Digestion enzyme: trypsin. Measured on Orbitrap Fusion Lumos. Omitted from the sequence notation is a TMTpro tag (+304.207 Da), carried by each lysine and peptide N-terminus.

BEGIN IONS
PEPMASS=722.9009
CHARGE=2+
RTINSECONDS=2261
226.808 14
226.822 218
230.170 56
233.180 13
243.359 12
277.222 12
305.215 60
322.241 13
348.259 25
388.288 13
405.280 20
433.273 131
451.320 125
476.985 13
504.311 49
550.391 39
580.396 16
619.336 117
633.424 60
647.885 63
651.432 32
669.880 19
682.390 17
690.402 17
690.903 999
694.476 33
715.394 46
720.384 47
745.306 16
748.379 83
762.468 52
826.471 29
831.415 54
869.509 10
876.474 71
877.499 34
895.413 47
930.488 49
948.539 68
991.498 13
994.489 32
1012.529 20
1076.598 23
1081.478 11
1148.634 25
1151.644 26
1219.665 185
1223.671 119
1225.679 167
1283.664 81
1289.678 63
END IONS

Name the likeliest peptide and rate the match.
QADEM[Oxidation]VK, 0.99

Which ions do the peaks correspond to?
* 451.32 = y(1) +K
* 550.39 = y(2) +V
* 826.47 = y(4) +EM[Oxidation]
* 1012.53 = y(6) +AD
* 433.27 = b(1) +Q
* 504.31 = b(2) +A
* 619.34 = b(3) +D
* 748.38 = b(4) +E
* 895.41 = b(5) +M[Oxidation]
* 994.49 = b(6) +V
* 633.42 = y(3)-CH4SO
* 762.47 = y(4)-CH4SO
* 877.50 = y(5)-CH4SO
* 831.42 = b(5)-CH4SO
* 930.49 = b(6)-CH4SO
* 405.28 = a(1)
* 720.38 = a(4)
* 690.90 = precursor-CH4SO++
* 305.22 = whole tag